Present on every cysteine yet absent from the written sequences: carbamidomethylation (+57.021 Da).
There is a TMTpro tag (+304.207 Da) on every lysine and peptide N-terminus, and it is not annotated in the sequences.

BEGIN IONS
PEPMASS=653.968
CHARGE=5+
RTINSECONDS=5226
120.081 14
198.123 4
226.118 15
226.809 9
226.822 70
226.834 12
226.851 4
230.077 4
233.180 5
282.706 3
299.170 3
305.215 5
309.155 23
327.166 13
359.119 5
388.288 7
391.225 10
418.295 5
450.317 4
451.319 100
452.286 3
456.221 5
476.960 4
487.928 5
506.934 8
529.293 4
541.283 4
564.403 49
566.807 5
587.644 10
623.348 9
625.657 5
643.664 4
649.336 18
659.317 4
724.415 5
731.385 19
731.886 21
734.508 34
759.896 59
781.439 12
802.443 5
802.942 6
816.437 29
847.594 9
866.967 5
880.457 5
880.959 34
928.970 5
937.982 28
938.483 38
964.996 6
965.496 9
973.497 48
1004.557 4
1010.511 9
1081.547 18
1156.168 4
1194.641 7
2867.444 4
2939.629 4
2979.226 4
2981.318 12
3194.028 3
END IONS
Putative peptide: IHYREEITDGLENAPQTFIGLLK
How sure: confident, 99%
Matched intensity: 70%; Backbone bonds with an ion: 13 of 22
What each peak is:
m/z 120.081: imm F
m/z 198.123: internal-PQ-CO
m/z 226.118: internal-PQ
m/z 282.706: y2²⁺
m/z 305.215: intact tag
m/z 309.155: internal-PQT-H2O
m/z 327.166: internal-PQT
m/z 418.295: b1
m/z 451.319: y1
m/z 487.928: b9³⁺
m/z 506.934: b10³⁺
m/z 564.403: y2
m/z 566.807: b6²⁺
m/z 587.644: b12³⁺
m/z 623.348: b7²⁺
m/z 625.657: b13³⁺
m/z 649.336: b14³⁺
m/z 731.385: b9²⁺
m/z 731.886: b9²⁺ iso1
m/z 734.508: y4
m/z 759.896: b10²⁺
m/z 816.437: b11²⁺
m/z 847.594: y5
m/z 880.959: b12²⁺
m/z 928.970: b13-H2O²⁺
m/z 937.982: b13²⁺
m/z 938.483: b13²⁺ iso1
m/z 964.996: b14-NH3²⁺
m/z 965.496: b14-NH3²⁺ iso1
m/z 973.497: b14²⁺

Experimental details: The peptides come from proteins digested with trypsin. The peptides were measured on Orbitrap Fusion Lumos.